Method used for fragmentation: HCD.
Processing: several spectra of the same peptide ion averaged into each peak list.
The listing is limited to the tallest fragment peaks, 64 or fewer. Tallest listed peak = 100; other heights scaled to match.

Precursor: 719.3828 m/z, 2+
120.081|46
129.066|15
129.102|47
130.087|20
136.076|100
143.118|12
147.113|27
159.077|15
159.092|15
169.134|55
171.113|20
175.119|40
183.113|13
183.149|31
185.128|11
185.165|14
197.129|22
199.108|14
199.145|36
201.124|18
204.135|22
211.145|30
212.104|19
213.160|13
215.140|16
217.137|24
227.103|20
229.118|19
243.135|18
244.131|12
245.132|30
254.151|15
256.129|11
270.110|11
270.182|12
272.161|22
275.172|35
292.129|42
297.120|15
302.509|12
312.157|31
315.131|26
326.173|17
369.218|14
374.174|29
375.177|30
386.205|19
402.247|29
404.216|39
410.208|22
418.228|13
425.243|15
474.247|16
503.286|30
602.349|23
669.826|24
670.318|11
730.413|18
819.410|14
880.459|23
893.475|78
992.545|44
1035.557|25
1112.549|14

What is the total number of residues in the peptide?
14 amino acid residues.

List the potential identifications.
#1 SSTGLVYQVVEAGK (confidence 99%)

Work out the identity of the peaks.
y1 +K 147.113
y2 +G 204.135
y3 +A 275.172
y4 +E 404.216
y5 +V 503.286
y6 +V 602.349
y7 +Q 730.413
y8 +Y 893.475
y9 +V 992.545
y1-H2O 129.102
y1-NH3 130.087
y4-H2O 386.205
b4-H2O 315.131
int(TGL-H2O) 254.151
int(GLV) 270.182
int(TGL) 272.161
imm(Y) 136.076

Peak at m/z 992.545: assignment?
m/z 992.545 is assigned as y9, that is, the last 9 residues (VYQVVEAGK), charge 1+.

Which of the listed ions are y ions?
y1, y2, y3, y4, y5, y6, y7, y8 and y9.

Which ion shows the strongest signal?
m/z 136.076 corresponds to imm(Y), i.e. the immonium ion of tyrosine.